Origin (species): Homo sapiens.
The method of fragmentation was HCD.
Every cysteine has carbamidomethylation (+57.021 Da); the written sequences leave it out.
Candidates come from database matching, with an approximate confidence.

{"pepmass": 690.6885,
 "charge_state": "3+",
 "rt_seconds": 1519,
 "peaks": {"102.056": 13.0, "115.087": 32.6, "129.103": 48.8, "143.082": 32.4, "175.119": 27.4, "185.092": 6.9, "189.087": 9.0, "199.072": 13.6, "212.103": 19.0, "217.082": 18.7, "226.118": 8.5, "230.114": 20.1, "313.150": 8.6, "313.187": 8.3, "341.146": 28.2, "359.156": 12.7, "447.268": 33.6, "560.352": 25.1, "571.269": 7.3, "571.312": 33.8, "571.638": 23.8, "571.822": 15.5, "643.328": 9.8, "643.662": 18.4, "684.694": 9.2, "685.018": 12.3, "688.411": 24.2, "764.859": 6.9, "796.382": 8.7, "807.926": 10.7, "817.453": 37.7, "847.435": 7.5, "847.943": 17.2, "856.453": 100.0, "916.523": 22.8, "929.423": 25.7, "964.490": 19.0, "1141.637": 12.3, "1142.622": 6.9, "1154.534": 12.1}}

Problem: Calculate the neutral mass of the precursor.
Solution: With 1.00728 as the proton mass, (m/z − 1.00728) × 3 = 2069.044 Da.

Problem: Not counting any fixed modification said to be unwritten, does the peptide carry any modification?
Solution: No, nothing to report.

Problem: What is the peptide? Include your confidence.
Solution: AASEPSKEEPQVEQLGSKR
How sure: near certain, 99%

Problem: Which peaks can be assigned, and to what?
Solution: 175.12 is y1, 447.27 is y4, 560.35 is y5, 688.41 is y6, 817.45 is y7, 916.52 is y8, 1141.64 is y10, 807.93 is y14++, 856.45 is y15++, 964.49 is y17++, 643.33 is y17+++, 143.08 is b2, 230.11 is b3, 359.16 is b4, 929.42 is b9, 1154.53 is b11, 847.94 is y15-NH3++, 212.10 is b3-H2O, 341.15 is b4-H2O, 115.09 is a2, 685.02 is parent-NH3+++, 185.09 is PS internal, 189.09 is SE-CO internal, 199.07 is SE-H2O internal, 217.08 is SE internal, 226.12 is PQ internal, 313.19 is PSK internal, 571.27 is PSKEE internal, 102.06 is immonium E, 643.66 is y17+++ M+1